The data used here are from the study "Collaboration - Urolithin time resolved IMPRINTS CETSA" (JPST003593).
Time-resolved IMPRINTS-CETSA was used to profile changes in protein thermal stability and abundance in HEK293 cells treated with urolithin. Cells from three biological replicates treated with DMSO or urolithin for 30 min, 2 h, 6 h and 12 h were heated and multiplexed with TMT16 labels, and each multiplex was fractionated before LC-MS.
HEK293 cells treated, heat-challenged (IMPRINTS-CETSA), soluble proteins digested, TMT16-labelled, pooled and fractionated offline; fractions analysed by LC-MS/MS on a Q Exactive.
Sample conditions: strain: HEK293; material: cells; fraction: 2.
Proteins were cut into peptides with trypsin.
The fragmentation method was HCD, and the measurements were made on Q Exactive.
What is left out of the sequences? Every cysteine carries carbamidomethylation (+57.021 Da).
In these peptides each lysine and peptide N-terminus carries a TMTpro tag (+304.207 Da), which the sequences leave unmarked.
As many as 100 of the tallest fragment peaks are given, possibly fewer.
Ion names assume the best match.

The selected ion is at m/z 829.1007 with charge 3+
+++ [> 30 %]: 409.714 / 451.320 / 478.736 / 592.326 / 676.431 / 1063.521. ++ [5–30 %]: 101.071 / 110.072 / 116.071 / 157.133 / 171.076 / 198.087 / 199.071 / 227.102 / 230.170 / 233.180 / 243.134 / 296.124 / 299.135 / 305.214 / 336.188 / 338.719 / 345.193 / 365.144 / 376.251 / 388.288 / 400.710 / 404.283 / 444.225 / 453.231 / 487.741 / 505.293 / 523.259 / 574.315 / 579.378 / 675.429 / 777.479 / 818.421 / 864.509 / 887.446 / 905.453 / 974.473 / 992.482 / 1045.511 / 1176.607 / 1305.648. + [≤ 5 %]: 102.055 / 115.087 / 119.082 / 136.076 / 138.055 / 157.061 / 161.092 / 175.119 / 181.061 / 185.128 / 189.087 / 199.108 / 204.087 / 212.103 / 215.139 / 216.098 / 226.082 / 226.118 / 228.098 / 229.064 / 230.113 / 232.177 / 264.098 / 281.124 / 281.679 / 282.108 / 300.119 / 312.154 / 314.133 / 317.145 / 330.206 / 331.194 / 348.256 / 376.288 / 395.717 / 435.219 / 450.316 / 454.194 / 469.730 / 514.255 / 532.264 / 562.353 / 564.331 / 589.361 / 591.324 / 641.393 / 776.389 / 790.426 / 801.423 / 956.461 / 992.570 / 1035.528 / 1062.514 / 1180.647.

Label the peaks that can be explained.
immonium Q: 101.071
immonium E: 102.055
internal-AI-CO: 157.133
internal-ST-CO: 161.092
internal-ST-H2O: 171.076
internal-AI: 185.128
internal-ST: 189.087
internal-QS-H2O: 198.087
internal-TP: 199.108
internal-TQ-H2O: 212.103
internal-IE-CO: 215.139
internal-QS: 216.098
internal-PQ: 226.118
internal-PE: 227.102
internal-TQ: 230.113
internal-IE: 243.134
y2-NH3++: 281.679
internal-ESP-H2O: 296.124
internal-STQ-H2O: 299.135
cleaved tag: 305.214
internal-ESP: 314.133
internal-STQ: 317.145
y3-NH3++: 330.206
y3++: 338.719
a1: 348.256
b1: 376.251
y1: 451.320
b2: 505.293
y2-NH3: 562.353
a3: 564.331
b3-H2O: 574.315
y2: 579.378
b3: 592.326
y3: 676.431
y4: 777.479
a5: 790.426
b5: 818.421
y5: 864.509
b6-H2O: 887.446
b6: 905.453
b7-H2O: 974.473
b7: 992.482
y6: 992.570
a8: 1035.528
b8-H2O: 1045.511
b8: 1063.521
b9: 1176.607
y8: 1180.647
b10: 1305.648

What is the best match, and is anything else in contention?
AESPESSAIESTQSTPQK
Probability: 0.99
Other candidates: none

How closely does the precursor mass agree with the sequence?
Calc. m/z 829.1020, error -1.5 ppm.

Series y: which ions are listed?
y1, y2, y3, y4, y5, y6 and y8.

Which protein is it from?
Sister chromatid cohesion protein PDS5 homolog B (PDS5B, Q9NTI5), residues 1356 to 1373.